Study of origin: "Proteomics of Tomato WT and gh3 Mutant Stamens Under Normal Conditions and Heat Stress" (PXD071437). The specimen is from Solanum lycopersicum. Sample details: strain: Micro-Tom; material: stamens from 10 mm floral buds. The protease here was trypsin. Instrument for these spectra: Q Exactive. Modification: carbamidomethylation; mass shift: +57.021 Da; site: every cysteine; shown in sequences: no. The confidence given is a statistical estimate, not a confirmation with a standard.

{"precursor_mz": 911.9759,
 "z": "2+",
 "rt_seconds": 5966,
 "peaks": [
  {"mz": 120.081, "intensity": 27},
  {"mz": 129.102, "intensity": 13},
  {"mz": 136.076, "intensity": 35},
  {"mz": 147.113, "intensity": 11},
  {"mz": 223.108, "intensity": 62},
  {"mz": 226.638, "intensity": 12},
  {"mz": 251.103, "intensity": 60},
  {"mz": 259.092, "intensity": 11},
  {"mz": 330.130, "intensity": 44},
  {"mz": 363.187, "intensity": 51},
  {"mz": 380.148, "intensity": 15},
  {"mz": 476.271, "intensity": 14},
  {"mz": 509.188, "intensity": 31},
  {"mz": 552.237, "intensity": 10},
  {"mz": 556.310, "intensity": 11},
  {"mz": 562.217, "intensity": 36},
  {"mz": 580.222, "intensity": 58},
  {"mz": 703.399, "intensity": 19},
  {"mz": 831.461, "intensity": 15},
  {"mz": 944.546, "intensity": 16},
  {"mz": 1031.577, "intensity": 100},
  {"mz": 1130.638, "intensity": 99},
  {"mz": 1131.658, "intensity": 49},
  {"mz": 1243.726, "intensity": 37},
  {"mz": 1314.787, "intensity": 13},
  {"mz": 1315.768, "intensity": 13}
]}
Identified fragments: 129.102 [y(1)-H2O] | 136.076 [imm Y] | 147.113 [y(1)] | 223.108 [a(2)] | 251.103 [b(2)] | 259.092 [internal EE] | 330.130 [internal EEA] | 363.187 [y(3)] | 380.148 [b(3)] | 476.271 [y(4)] | 509.188 [b(4)] | 562.217 [b(5)-H2O] | 580.222 [b(5)] | 703.399 [y(6)] | 831.461 [y(7)] | 944.546 [y(8)] | 1031.577 [y(9)] | 1130.638 [y(10)] | 1243.726 [y(11)]
First choice: SYEEAIVSLQNLISEK (very strong, 99%)
Formula: C80H131N19O29
Theoretical neutral mass: 1821.9360 Da
Backbone bonds with an ion: 12 of 15
Measured neutral mass: 1821.937 Da